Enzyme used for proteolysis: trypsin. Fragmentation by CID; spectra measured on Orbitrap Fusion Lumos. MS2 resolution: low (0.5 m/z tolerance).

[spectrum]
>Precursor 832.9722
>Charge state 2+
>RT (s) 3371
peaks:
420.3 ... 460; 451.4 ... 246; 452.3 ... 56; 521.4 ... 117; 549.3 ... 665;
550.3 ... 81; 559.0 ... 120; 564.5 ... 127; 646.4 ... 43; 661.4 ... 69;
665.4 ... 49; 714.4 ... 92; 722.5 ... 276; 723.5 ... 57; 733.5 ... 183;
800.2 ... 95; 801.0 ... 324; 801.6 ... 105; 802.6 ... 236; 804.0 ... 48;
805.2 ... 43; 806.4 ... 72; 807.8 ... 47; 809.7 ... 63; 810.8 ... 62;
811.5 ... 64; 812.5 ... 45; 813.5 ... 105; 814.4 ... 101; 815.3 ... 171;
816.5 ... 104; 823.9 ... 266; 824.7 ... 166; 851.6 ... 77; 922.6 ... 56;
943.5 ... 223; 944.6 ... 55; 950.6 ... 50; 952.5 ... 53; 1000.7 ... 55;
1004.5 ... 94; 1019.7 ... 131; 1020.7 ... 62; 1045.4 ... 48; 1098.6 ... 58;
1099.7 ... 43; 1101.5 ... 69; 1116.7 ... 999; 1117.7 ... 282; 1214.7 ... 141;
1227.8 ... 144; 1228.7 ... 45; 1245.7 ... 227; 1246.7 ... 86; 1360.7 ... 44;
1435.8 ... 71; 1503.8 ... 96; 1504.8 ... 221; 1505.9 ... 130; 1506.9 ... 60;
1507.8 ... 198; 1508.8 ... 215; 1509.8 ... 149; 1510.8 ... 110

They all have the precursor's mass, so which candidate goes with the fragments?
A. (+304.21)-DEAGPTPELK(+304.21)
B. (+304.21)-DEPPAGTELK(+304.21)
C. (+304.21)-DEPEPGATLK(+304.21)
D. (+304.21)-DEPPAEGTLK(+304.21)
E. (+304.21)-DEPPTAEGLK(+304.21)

D
Matches (b and y ions) = 10 for A, 14 for B, 13 for C, 18 for D and 12 for E.

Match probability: 0.99
Fragment matches:
y8	1116.7
b2	549.3
b1	420.3
y8 iso1	1117.7
y4	722.5
precursor-H2O++	823.9
y1	451.4
y9	1245.7
b6	943.5
y9-H2O	1227.8
b9	1214.7
y7	1019.7
y2	564.5
y8++	559.0
a2	521.4
y9 iso1	1246.7
b2 iso1	550.3
y5	851.6
b8	1101.5
y7 iso1	1020.7
y8-H2O	1098.6
y4 iso1	723.5
y6	922.6
y1 iso1	452.3
b6 iso1	944.6
b7	1000.7
y3	665.4
b3	646.4